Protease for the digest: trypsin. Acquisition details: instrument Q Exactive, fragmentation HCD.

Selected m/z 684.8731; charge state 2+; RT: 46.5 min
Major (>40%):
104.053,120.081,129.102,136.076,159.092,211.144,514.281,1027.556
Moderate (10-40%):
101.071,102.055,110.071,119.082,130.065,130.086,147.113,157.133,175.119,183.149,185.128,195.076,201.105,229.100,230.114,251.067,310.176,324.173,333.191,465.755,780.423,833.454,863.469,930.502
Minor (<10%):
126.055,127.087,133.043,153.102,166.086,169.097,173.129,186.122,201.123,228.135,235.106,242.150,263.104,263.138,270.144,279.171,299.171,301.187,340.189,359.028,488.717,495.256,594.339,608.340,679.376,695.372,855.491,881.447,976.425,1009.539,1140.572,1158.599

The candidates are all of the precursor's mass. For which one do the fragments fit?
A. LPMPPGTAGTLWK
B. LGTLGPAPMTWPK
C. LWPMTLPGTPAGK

A: LPMPPGTAGTLWK. The counts of b and y ions that match are 9 for A, 1 for B and 1 for C.

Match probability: 0.99
Explained peaks:
ion	m/z
y1	147.113
y2	333.191
y8	833.454
y9	930.502
y9 2+	465.755
y10	1027.556
y10 2+	514.281
y11	1158.599
b2	211.144
y1-H2O	129.102
y1-NH3	130.086
y10-H2O	1009.539
b3-H2O	324.173
a2	183.149
PM-CO internal	201.105
PM internal	229.100
GTA internal	230.114
M immonium	104.053
W immonium	159.092